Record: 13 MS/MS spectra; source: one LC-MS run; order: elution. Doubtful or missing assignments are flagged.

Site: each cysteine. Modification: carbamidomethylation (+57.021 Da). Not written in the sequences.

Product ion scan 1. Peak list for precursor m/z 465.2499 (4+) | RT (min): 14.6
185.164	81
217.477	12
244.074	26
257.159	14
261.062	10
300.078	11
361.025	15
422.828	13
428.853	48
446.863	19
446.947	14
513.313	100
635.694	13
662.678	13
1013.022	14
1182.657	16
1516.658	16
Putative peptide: no reliable match

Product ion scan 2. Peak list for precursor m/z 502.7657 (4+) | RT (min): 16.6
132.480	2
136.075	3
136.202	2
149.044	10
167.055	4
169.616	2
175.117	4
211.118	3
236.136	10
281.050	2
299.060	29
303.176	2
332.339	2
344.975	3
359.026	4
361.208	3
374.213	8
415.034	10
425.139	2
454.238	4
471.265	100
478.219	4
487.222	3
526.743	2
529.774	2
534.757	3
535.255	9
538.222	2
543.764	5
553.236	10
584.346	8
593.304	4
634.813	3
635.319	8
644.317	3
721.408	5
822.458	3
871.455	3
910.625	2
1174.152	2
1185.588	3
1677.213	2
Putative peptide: none found

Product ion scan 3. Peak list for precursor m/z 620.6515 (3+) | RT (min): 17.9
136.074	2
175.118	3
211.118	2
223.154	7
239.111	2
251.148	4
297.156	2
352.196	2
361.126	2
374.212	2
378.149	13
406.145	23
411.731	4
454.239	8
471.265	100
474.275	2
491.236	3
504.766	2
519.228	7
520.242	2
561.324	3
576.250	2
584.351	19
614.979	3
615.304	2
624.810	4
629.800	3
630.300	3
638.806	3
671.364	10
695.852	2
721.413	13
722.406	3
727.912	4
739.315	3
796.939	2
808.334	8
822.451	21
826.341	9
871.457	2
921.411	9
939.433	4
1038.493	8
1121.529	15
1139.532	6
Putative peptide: GN(-17.03)NHLGYSLVTHIPAGAR
Conf.: 35%
Alternative assignments: GNN(-17.03)HLGYSLVTHIPAGAR, probability 35%
Fragment ions (best match): 175.12: y1, 374.21: y4, 471.27: y5, 584.35: y6, 721.41: y7, 822.45: y8, 411.73: y8²⁺, 561.32: y11²⁺, 671.36: y13²⁺, 727.91: y14²⁺, 406.15: b4, 519.23: b5, 576.25: b6, 739.32: b7, 826.34: b8, 939.43: b9, 1038.49: b10, 1139.53: b11, 638.81: b12²⁺, 454.24: y5-NH3, 808.33: b8-H2O, 921.41: b9-H2O, 1121.53: b11-H2O, 629.80: b12-H2O²⁺, 630.30: b12-NH3²⁺, 378.15: a4, 491.24: a5, 614.98: parent-NH3³⁺, 211.12: internal-TH-CO, 223.15: internal-HL-CO, 239.11: internal-TH, 251.15: internal-HL, 297.16: internal-PAGA, 352.20: internal-THI, 136.07: Y immonium

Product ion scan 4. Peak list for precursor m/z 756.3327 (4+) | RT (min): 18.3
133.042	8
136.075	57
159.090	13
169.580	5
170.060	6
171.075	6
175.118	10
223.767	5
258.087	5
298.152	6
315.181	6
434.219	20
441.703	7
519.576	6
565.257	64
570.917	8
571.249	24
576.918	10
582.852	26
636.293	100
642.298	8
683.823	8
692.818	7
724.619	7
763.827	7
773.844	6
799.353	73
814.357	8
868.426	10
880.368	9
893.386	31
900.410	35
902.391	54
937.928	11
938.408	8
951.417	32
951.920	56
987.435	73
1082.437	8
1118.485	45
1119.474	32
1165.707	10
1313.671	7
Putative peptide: WKLSSHEPCSATCTTGVMSTYAMCVR via the M+2 peak
Conf.: 99%
Fragment ions: 175.12: y1, 434.22: y3, 565.26: y4, 636.29: y5, 799.35: y6, 900.41: y7, 987.44: y8, 1118.49: y9, 315.18: b2, 868.43: b7, 642.30: b11²⁺, 692.82: b12²⁺, 902.39: b16²⁺, 951.92: b17²⁺, 441.70: y7-H2O²⁺, 298.15: b2-NH3, 683.82: b12-H2O²⁺, 763.83: b13-H2O²⁺, 814.36: b14-H2O²⁺, 893.39: b16-H2O²⁺, 133.04: C(cam) immonium, 136.08: Y immonium, 159.09: W immonium

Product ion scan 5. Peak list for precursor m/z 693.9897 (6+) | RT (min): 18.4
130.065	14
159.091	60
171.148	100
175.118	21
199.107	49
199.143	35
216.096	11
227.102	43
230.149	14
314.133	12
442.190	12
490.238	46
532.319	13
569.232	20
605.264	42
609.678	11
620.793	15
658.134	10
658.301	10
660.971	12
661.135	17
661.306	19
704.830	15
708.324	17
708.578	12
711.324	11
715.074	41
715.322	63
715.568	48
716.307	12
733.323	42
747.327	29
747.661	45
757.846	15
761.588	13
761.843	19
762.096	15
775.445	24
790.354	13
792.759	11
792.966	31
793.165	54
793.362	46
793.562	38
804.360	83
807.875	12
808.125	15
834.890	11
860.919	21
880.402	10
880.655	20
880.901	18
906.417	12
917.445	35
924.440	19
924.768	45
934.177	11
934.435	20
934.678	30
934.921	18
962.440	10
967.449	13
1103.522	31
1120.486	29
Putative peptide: VVPESQCQTETKPLAIHPCGDKNCPAHWLAQDWER via the M+1 peak
Conf.: 45%
Alternative assignments: VVPESQCQTETKPLAIHPCGDKN(+0.98)CPAHWLAQDWER, probability 15%
Fragment ions (best match): 175.12: y1, 490.24: y3, 605.26: y4, 733.32: y5, 804.36: y6, 917.45: y7, 1103.52: y8, 620.79: y9²⁺, 1120.49: y18²⁺, 747.33: y18³⁺, 199.14: b2, 171.15: a2, 199.11: internal-PE-CO, 216.10: internal-SQ, 227.10: internal-PE, 230.15: internal-TK, 314.13: internal-PES, 442.19: internal-PESQ, 532.32: internal-PLAIH, 159.09: W immonium, 747.66: y18³⁺ M+1

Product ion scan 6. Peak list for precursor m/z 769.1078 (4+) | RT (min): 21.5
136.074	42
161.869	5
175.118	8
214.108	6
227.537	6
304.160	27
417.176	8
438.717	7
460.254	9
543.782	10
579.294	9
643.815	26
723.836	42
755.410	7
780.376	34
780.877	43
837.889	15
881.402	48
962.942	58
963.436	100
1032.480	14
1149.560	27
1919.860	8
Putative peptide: KMLSPGFDSSVYSDLCEATEAVRPEER
Conf.: 90%
Fragment ions: 175.12: y1, 304.16: y2, 543.78: y9²⁺, 579.29: y10²⁺, 643.82: y11²⁺, 723.84: y12²⁺, 780.38: y13²⁺, 837.89: y14²⁺, 881.40: y15²⁺, 962.94: y16²⁺, 460.25: b4, 438.72: b8²⁺, 1149.56: b11, 1032.48: b10-H2O, 417.18: internal-PGFD, 136.07: Y immonium, 780.88: y13²⁺ M+1, 963.44: y16²⁺ M+1

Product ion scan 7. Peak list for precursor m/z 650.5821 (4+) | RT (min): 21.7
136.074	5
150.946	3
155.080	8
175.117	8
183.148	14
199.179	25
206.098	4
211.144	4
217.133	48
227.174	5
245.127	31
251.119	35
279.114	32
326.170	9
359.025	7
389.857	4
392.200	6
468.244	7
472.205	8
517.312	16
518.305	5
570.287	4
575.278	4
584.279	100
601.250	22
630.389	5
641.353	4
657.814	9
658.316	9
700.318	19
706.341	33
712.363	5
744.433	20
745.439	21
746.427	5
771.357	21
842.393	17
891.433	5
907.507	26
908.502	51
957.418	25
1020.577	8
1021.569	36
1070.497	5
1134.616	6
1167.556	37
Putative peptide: DIATLKQHLNNMEAQLASQSTQR via the M+2 peak
Conf.: 60%
Fragment ions: 175.12: y1, 706.34: y6, 1020.58: b9, 1134.62: b10

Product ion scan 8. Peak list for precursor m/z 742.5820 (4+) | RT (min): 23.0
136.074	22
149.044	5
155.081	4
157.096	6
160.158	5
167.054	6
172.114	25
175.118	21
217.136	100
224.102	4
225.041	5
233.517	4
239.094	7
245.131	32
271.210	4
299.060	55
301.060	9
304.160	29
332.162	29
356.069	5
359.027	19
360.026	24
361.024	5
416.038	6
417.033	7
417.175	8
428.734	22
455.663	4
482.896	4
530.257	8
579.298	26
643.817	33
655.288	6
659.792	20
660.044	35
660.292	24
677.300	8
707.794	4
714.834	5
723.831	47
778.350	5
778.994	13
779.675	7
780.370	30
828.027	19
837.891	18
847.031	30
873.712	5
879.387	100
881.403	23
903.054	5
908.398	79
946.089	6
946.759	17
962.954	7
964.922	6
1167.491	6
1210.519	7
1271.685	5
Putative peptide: MLSPGFDSSVYSDLCEATEAVRPEER, carrying a sodium ion in place of a proton (+21.982 Da) at an undetermined site
Conf.: 90%
Fragment ions: 175.12: y1, 304.16: y2, 530.26: y4, 428.73: y7²⁺, 579.30: y10²⁺, 643.82: y11²⁺, 723.83: y12²⁺, 482.90: y12³⁺, 780.37: y13²⁺, 837.89: y14²⁺, 881.40: y15²⁺, 828.03: y21³⁺, 847.03: y22³⁺, 879.39: y23³⁺, 659.79: y23⁴⁺, 908.40: y24³⁺, 946.09: y25³⁺, 245.13: b2, 332.16: b3, 714.83: y12-H2O²⁺, 1210.52: b22-H2O²⁺, 217.14: a2, 155.08: internal-PG, 136.07: Y immonium, 660.04: y23⁴⁺ M+1, 660.29: y23⁴⁺ M+2

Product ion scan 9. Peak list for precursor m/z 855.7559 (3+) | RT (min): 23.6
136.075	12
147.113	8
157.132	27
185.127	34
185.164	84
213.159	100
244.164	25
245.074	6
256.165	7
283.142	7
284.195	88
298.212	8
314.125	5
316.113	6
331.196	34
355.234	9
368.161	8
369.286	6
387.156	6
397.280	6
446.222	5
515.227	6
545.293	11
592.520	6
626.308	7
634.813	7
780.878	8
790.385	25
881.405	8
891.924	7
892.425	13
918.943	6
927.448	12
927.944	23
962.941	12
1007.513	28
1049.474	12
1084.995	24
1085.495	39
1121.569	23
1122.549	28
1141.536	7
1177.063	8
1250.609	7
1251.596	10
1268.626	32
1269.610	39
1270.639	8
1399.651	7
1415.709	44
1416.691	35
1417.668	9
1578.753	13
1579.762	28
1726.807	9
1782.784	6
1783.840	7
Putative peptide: VLALADEAGFYFFNGNYKVDSPK
Conf.: 99%
Fragment ions: 147.11: y1, 244.16: y2, 331.20: y3, 446.22: y4, 545.29: y5, 1007.51: y9, 1121.57: y10, 1268.63: y11, 634.81: y11²⁺, 1415.71: y12, 1578.75: y13, 891.92: y15²⁺, 927.45: y16²⁺, 1049.47: y18²⁺, 1085.00: y19²⁺, 1141.54: y20²⁺, 1177.06: y21²⁺, 213.16: b2, 284.20: b3, 397.28: b4, 1250.61: y11-H2O, 1251.60: y11-NH3, 626.31: y11-NH3²⁺, 780.88: y13-H2O²⁺, 918.94: y16-NH3²⁺, 185.16: a2, 369.29: a4, 157.13: internal-LA-CO, 185.13: internal-LA, 245.07: internal-DE, 256.17: internal-ALA, 298.21: internal-LAL, 316.11: internal-ADE, 368.16: internal-GFY, 515.23: internal-GFYF, 136.08: Y immonium, 892.43: y15²⁺ M+1, 927.94: y16²⁺ M+1, 1085.50: y19²⁺ M+1

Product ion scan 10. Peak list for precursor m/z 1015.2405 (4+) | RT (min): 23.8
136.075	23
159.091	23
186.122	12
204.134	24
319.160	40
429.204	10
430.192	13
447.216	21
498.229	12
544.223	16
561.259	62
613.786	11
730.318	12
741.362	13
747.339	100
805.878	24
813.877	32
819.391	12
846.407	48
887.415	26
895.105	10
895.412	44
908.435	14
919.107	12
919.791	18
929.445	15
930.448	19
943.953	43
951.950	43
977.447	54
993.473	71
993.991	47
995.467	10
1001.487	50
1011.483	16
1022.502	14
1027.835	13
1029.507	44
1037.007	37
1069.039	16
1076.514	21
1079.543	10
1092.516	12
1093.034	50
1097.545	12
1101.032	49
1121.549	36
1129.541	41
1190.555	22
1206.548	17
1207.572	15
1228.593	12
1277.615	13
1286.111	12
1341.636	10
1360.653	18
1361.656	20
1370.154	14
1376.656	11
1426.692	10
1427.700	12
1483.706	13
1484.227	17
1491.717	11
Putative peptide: YRRPM(+15.99)DVYETGIEYIVAQGPTNQGLNVMVWNQN(+0.98)GK
Conf.: 98%
Fragment ions: 204.13: y2, 319.16: y3, 447.22: y4, 561.26: y5, 747.34: y6, 846.41: y7, 977.45: y8, 1076.51: y9, 1190.56: y10, 1360.65: y12, 929.45: y17²⁺, 993.47: y18²⁺, 613.79: b9²⁺, 813.88: b13²⁺, 895.41: b14²⁺, 951.95: b15²⁺, 1001.49: b16²⁺, 1037.01: b17²⁺, 1101.03: b18²⁺, 1129.54: b19²⁺, 1228.59: b21²⁺, 819.39: b21³⁺, 919.11: b24³⁺, 1491.72: b26²⁺, 1027.84: b27³⁺, 186.12: y2-H2O, 429.20: y4-H2O, 430.19: y4-NH3, 730.32: y6-NH3, 1092.52: b18-NH3²⁺, 498.23: internal-PTNQG, 136.08: Y immonium, 159.09: W immonium, 1361.66: y12 M+1

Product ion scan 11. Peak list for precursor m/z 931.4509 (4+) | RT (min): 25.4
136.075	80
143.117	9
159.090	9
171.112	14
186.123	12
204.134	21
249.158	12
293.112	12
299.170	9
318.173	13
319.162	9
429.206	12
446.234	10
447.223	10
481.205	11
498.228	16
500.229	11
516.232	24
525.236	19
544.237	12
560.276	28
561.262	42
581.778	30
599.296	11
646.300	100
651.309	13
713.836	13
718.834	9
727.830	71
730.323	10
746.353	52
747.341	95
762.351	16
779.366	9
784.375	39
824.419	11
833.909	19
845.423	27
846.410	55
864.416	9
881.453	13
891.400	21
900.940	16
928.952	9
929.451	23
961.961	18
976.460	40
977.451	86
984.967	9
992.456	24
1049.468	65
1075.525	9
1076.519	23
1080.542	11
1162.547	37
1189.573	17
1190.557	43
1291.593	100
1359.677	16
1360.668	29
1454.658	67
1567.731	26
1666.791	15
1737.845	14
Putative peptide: RPMDVYETGIEYIVAQGPTNQGLNVMVWNQN(+0.98)GK
Conf.: 65%
Alternative assignments: RPMDVYETGIEYIVAQGPTNQGLNVMVWN(+0.98)QNGK, probability 25%
Fragment ions (best match): 204.13: y2, 319.16: y3, 447.22: y4, 561.26: y5, 747.34: y6, 846.41: y7, 977.45: y8, 1076.52: y9, 1190.56: y10, 1360.67: y12, 900.94: y16²⁺, 929.45: y17²⁺, 500.23: b4, 599.30: b5, 762.35: b6, 891.40: b7, 992.46: b8, 1049.47: b9, 525.24: b9²⁺, 1162.55: b10, 581.78: b10²⁺, 1291.59: b11, 646.30: b11²⁺, 1454.66: b12, 727.83: b12²⁺, 1567.73: b13, 784.38: b13²⁺, 1666.79: b14, 833.91: b14²⁺, 1737.85: b15, 961.96: b17²⁺, 186.12: y2-H2O, 429.21: y4-H2O, 544.24: y5-NH3, 730.32: y6-NH3, 984.97: y18-NH3²⁺, 516.23: b9-H2O²⁺, 718.83: b12-H2O²⁺, 143.12: internal-GI-CO, 171.11: internal-GI, 293.11: internal-YE, 299.17: internal-VAQ, 498.23: internal-PTNQG, 136.08: Y immonium, 159.09: W immonium

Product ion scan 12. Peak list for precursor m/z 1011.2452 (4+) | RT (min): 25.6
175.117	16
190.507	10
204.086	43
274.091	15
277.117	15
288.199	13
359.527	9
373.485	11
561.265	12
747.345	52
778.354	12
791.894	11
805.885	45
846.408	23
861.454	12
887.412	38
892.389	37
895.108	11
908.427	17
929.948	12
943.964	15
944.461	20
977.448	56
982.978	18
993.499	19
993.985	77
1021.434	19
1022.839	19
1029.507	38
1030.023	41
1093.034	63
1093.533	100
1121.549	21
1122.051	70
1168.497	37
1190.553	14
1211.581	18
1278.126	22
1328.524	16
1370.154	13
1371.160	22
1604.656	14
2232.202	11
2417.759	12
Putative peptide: YRRPMDVYETGIEYIVAQGPTNQGLNVMVWNQN(+0.98)GK
Conf.: 65%
Alternative assignments: YRRPMDVYETGIEYIVAQGPTNQGLNVMVWN(+0.98)QNGK, probability 20%
Fragment ions (best match): 561.27: y5, 747.35: y6, 846.41: y7, 977.45: y8, 1190.55: y10, 805.89: b13²⁺, 887.41: b14²⁺, 943.96: b15²⁺, 993.50: b16²⁺, 1093.03: b18²⁺, 1121.55: b19²⁺, 1370.15: b24²⁺, 1211.58: b21-H2O²⁺, 944.46: b15²⁺ M+1, 1093.53: b18²⁺ M+1

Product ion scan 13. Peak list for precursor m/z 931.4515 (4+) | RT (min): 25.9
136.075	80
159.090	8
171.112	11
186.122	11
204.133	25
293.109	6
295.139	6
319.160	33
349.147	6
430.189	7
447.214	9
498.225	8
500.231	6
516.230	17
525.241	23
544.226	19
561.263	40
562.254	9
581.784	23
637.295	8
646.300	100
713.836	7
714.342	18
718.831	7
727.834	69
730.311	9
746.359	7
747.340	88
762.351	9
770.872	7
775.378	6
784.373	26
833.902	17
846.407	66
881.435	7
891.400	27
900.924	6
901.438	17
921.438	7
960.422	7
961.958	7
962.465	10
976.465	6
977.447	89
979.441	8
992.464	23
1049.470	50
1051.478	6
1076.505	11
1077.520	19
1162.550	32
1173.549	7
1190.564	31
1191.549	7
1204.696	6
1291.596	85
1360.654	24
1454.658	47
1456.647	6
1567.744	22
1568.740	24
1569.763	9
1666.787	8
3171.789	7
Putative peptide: RPMDVYETGIEYIVAQGPTNQGLNVMVWNQN(+0.98)GK
Conf.: 99%
Fragment ions: 204.13: y2, 319.16: y3, 447.21: y4, 561.26: y5, 747.34: y6, 846.41: y7, 977.45: y8, 1076.51: y9, 1190.56: y10, 1360.65: y12, 900.92: y16²⁺, 500.23: b4, 762.35: b6, 891.40: b7, 992.46: b8, 1049.47: b9, 525.24: b9²⁺, 1162.55: b10, 581.78: b10²⁺, 1291.60: b11, 646.30: b11²⁺, 1454.66: b12, 727.83: b12²⁺, 1567.74: b13, 784.37: b13²⁺, 1666.79: b14, 833.90: b14²⁺, 961.96: b17²⁺, 186.12: y2-H2O, 430.19: y4-NH3, 544.23: y5-NH3, 730.31: y6-NH3, 960.42: y8-NH3, 1173.55: y10-NH3, 516.23: b9-H2O²⁺, 637.30: b11-H2O²⁺, 718.83: b12-H2O²⁺, 775.38: b13-H2O²⁺, 171.11: internal-GI, 498.23: internal-PTNQG, 136.08: Y immonium, 159.09: W immonium, 962.47: b17²⁺ M+1, 1568.74: b13 M+1

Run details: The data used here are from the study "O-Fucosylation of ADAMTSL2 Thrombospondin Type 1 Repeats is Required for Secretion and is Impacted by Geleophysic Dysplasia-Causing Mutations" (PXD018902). The biological material was derived from Mus musculus. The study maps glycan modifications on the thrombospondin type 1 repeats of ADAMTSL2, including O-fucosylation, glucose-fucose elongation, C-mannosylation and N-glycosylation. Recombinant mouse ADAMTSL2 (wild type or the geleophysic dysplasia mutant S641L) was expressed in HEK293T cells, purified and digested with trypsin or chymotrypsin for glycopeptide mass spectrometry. Sample conditions: strain: HEK293T (expression host); material: purified recombinant ADAMTSL2-Myc-6xHis protein. Proteins were cut into peptides with trypsin. The instrument was Q Exactive, and the fragmentation method was HCD.